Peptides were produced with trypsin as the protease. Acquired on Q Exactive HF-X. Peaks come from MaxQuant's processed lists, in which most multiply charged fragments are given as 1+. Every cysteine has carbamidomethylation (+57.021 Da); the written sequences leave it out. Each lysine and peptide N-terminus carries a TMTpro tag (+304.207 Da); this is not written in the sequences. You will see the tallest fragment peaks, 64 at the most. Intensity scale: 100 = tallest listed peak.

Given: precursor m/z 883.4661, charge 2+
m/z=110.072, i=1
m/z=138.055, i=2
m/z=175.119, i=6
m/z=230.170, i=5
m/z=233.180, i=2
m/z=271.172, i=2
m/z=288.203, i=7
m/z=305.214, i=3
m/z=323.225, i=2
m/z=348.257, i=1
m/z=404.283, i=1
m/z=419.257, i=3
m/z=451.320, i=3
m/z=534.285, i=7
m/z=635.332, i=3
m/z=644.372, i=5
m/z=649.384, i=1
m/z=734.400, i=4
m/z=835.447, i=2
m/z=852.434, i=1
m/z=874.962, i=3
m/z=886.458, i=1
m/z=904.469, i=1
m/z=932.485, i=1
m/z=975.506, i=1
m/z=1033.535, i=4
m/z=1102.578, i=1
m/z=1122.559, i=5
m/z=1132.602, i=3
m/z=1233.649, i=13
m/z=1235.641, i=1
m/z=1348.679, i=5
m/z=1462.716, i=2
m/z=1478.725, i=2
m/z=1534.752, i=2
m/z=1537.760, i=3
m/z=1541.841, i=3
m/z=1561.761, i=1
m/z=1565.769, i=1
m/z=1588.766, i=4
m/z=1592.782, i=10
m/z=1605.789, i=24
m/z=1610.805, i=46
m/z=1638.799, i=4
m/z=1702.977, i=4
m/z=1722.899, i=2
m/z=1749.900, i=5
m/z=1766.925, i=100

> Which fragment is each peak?
y(1) = 175.119, y(2) = 288.203, cleaved tag = 305.214, b(1) = 419.257, b(2) = 534.285, b(3) = 635.332, y(5) = 644.372, b(4) = 734.400, b(5) = 835.447, b(6)-H2O = 904.469, b(7)-H2O = 975.506, b(8) = 1122.559, b(9) = 1235.641, b(11) = 1478.725

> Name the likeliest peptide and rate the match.
NDTVTSAELNELR
Conf.: high